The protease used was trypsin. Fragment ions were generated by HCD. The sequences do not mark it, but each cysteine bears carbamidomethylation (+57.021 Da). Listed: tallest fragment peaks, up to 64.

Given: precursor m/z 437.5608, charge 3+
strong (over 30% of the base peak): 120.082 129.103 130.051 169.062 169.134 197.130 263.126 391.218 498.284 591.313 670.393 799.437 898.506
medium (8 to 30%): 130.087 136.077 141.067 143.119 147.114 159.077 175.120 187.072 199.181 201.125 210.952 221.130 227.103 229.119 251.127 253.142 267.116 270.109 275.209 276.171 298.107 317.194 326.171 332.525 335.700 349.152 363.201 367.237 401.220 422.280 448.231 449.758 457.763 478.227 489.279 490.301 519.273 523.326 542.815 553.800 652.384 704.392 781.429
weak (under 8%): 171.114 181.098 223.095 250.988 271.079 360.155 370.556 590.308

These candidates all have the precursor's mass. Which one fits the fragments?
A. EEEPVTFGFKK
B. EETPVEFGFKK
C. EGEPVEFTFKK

Answer: C
Tally of matched b and y ions: 4 for A, 4 for B and 12 for C.

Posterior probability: 99%
Fragment ions:
147.11 y1
275.21 y2
422.28 y3
523.33 y4
670.39 y5
335.70 y5²⁺
799.44 y6
898.51 y7
449.76 y7²⁺
498.28 y8²⁺
332.53 y8³⁺
591.31 y10²⁺
187.07 b2
129.10 y1-H2O
130.09 y1-NH3
652.38 y5-H2O
781.43 y6-H2O
391.22 y6-H2O²⁺
489.28 y8-H2O²⁺
553.80 y9-H2O²⁺
169.06 b2-H2O
298.11 b3-H2O
159.08 a2
169.13 internal-PV-CO
197.13 internal-PV
201.13 internal-VE-CO
227.10 internal-EP
229.12 internal-VE
276.17 internal-FK
326.17 internal-EPV
120.08 immonium F